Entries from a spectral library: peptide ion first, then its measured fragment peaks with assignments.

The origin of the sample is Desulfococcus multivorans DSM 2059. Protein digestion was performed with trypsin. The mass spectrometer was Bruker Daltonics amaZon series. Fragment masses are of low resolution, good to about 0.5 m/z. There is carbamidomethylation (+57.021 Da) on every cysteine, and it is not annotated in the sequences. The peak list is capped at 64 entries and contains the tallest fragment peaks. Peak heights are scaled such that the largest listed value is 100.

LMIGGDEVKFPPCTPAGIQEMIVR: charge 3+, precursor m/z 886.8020
472.95  14
517.32  13
557.31  65 y10^2
587.41  15 b6
607.73  27
716.38  32 b7
722.83  22 b13^2
730.35  13
736.42  14 y13^2
737.42  24
759.24  12
764.21  18
769.06  15
773.35  38 b14^2
775.40  20 y6
784.91  98 y14^2
785.84  37
805.55  76 y22^3
815.41  26 b8
822.41  13
850.71  18
851.24  31
857.51  44 b16^2
860.04  33
875.41  19
877.35  12
878.94  11
881.06  90 prec-18^3
909.89  21
914.51  12
918.01  11
922.38  30
922.93  36 y16^2
942.56  15
942.82  41 b18^2
944.47  32
954.70  16
971.93  68 y17^2
978.67  14
985.37  54
988.37  11
995.61  12
1002.41  13
1016.43  18 y9
1030.59  15
1036.48  19 y18^2
1036.89  13
1054.98  11
1084.47  17
1090.60  100 b10
1094.60  13
1113.61  55 y10
1119.01  15
1122.65  18 y20^2
1136.49  16 b21^2
1137.06  17
1151.14  57 y21^2
1193.03  28 b22^2
1208.06  39 y22^2
1209.07  11
1243.07  15
1376.83  17
1506.74  15
1545.77  24 b14
Match probability: 99%